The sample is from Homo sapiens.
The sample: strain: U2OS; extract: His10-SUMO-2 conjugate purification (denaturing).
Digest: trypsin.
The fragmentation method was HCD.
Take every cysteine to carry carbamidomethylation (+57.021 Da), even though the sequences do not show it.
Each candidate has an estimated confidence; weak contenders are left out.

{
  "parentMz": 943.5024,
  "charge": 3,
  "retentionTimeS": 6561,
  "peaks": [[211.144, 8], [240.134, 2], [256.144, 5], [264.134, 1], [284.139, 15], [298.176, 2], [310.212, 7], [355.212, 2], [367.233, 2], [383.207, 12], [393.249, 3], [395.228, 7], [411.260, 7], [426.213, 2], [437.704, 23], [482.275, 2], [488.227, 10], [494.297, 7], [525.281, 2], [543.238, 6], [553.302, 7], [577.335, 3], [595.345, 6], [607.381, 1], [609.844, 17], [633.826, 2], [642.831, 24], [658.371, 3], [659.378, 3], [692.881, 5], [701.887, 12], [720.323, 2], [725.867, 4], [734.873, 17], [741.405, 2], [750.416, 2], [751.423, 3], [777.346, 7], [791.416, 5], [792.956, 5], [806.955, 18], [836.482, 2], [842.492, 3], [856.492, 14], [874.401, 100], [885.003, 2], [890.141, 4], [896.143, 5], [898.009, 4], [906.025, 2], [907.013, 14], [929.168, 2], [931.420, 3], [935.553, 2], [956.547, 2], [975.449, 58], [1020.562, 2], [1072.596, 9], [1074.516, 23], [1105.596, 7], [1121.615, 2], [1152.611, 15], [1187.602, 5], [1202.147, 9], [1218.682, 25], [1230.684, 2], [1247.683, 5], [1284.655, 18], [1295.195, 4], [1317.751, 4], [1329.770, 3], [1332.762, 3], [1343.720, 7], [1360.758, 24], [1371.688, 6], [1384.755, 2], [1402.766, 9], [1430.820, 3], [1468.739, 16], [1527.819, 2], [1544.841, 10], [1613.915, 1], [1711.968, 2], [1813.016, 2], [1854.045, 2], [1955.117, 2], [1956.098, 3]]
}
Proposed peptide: (carb)-VPWVCPRPLVLPSPLVTPGSNSQER (confidence 0.99)
Chemical formula: C126H202N36O36S; Calculated mass: 2827.4803 Da; Error: +1.8 ppm; Explained intensity: 70%; Bonds covered: 15 of 24; Protein: Serine/threonine-protein phosphatase 1 regulatory subunit 10 (PPP1R10, Q96QC0); Protein positions: 459-483; Species: Homo sapiens; Neutral mass: 2827.485 Da
What each peak is: [(211.144, "int. PL"), (240.134, "b2+"), (256.144, "int. PW-CO"), (284.139, "int. PW"), (298.176, "int. LPS"), (310.212, "int. PLV"), (383.207, "int. PWV"), (395.228, "int. LPSP"), (411.260, "int. PLVT"), (426.213, "b3+"), (437.704, "y8++"), (488.227, "y9++"), (494.297, "int. PSPLV"), (525.281, "b4+"), (543.238, "int. PWVC"), (595.345, "int. PSPLVT"), (607.381, "int. PLVLPS"), (633.826, "y12-H2O++"), (642.831, "y12++"), (720.323, "y6+"), (725.867, "y14-H2O++"), (734.873, "y14++"), (777.346, "y7+"), (791.416, "y15++"), (874.401, "y8+"), (896.143, "y24+++"), (975.449, "y9+"), (1072.596, "y20++"), (1074.516, "y10+"), (1152.611, "y21++"), (1187.602, "y11+"), (1202.147, "y22++"), (1247.683, "b10+"), (1284.655, "y12+"), (1295.195, "y23++"), (1332.762, "a11+"), (1343.720, "y24++"), (1360.758, "b11+"), (1371.688, "y13+"), (1468.739, "y14+"), (1527.819, "b13-NH3+"), (1544.841, "b13+"), (1854.045, "b16+")]